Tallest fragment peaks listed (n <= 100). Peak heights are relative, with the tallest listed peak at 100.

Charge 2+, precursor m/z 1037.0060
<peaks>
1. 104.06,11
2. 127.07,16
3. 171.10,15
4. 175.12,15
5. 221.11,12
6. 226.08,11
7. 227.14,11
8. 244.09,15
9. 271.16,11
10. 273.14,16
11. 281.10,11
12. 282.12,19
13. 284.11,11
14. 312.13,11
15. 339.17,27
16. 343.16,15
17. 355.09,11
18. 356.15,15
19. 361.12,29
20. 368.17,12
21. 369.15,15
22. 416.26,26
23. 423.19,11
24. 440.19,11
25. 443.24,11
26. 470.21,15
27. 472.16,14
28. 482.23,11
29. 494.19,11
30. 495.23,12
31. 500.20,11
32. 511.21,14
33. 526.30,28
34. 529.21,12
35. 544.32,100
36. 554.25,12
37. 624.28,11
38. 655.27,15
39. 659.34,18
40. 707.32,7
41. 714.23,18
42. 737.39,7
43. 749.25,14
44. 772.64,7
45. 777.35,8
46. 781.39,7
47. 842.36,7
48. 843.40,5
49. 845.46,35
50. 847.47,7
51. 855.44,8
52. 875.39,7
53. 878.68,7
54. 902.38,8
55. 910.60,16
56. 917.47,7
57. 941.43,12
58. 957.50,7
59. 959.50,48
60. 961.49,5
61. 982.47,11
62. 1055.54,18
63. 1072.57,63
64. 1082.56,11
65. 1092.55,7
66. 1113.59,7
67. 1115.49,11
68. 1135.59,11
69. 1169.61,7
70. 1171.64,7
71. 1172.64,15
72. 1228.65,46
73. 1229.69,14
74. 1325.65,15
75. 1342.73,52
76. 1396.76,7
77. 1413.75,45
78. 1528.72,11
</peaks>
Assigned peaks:
175.12: y(1)
244.09: int. DQ
339.17: b(4)-H2O
361.12: int. GGMD
416.26: y(3)
544.32: y(4)
659.34: y(5)
845.46: y(7)
902.38: b(10)
959.50: y(8)
1055.54: y(9)-NH3
1072.57: y(9)
1171.64: y(10)
1228.65: y(11)
1325.65: y(12)-NH3
1342.73: y(12)
1413.75: y(13)
Interpretation: LGEGGMDANGVLNSVDQQLR 99%
Modified residues: none
Formula: C84H141N27O32S
Mass error: +0.9 ppm
Bond coverage: 11 of 19
From protein: Uncharacterized protein (Cgl1772, Q8NPN9)
Protein positions: 24-43
Species: Corynebacterium glutamicum
Measured neutral mass: 2071.997 Da
Residues the ladder does not order: L1-D7, S14-V15, Q18-L19

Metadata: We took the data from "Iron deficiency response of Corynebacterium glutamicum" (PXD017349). Material from Corynebacterium glutamicum ATCC 13032 was analysed. Sample conditions: strain: ATCC 13032; genotype: wild type; material: cells; medium: glucose minimal medium; time: late exponential phase; treatment: regular iron; dose: 36 µM iron. The proteins had been digested by trypsin. The peptides were measured on TripleTOF 6600.